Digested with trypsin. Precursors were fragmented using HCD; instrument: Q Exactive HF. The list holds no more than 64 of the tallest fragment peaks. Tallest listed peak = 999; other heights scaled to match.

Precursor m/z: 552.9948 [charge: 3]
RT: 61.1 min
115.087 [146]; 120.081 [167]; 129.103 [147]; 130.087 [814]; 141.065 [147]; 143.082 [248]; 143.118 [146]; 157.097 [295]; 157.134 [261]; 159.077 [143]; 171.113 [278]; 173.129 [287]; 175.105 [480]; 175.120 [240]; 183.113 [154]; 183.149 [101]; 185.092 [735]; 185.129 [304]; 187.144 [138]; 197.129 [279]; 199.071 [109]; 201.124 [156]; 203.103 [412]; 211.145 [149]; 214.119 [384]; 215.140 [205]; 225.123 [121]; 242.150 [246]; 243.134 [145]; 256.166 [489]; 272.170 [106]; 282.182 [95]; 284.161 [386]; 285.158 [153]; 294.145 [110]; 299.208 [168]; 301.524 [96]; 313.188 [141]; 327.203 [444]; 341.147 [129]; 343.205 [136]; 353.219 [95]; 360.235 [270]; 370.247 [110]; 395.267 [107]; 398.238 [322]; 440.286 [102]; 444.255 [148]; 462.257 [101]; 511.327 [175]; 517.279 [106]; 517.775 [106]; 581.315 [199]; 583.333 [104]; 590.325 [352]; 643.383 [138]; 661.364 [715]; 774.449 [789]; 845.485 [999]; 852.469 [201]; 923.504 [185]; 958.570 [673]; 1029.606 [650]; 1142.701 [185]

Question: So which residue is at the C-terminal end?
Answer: R (arginine).

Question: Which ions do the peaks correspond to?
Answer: y1+ +R at 175.120, y3+ +GK at 360.235, y5+ +TE at 590.325, y6+ +A at 661.364, y7+ +L at 774.449, y8+ +A at 845.485, y9+ +L at 958.570, y10+ +A at 1029.606, b2+ +TT at 203.103, y3-NH3+ at 343.205, b2-H2O+ at 185.092, b3-H2O+ at 284.161, a2+ at 175.105, int(AA-CO) at 115.087, int(AA) at 143.082, int(VA-CO) at 143.118, int(AL-CO) at 157.134, int(VA) at 171.113, int(TV-CO) at 173.129, int(TV-H2O) at 183.113, int(AL) at 185.129, int(TV) at 201.124, int(AAA) at 214.119, int(VAA) at 242.150, int(AAL) at 256.166, int(VAAA) at 313.188, int(AAAL) at 327.203

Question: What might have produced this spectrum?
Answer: TTVAAALALALATEGKR 99%

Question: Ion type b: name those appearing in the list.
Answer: b2.

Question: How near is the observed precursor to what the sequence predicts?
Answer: Calculation gives m/z 552.9929, hence an error of +3.3 ppm.

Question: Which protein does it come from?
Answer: AAA family ATPase (OGH68_20025, A0ABY6I9A1), residues 16 to 32.